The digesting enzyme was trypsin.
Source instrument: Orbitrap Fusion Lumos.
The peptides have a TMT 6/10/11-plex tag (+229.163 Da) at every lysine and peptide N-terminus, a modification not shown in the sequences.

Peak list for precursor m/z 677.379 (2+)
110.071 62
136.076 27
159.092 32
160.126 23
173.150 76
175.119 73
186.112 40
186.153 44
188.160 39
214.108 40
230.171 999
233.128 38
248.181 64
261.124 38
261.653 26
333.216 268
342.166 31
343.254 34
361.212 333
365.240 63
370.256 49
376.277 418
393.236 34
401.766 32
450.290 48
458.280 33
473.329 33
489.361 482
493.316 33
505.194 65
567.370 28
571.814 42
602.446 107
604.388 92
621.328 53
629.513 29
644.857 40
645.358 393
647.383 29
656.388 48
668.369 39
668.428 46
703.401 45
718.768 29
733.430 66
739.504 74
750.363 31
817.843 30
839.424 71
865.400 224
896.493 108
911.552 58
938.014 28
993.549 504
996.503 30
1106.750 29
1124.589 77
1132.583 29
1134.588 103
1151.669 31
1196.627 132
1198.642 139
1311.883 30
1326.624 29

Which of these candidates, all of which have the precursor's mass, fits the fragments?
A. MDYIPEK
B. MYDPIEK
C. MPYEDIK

The peptide is MPYEDIK (C).

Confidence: secure, 99%
Peak labels: {"230.171": "whole tag", "993.549": "y6", "489.361": "y2", "376.277": "y1", "361.212": "b1", "333.216": "a1", "865.400": "b5", "896.493": "y5", "604.388": "y3", "733.430": "y4", "505.194": "int PYED", "621.328": "b3", "668.369": "precursor-H2O 2+", "261.124": "int PY", "233.128": "int PY-CO", "136.076": "imm(Y)"}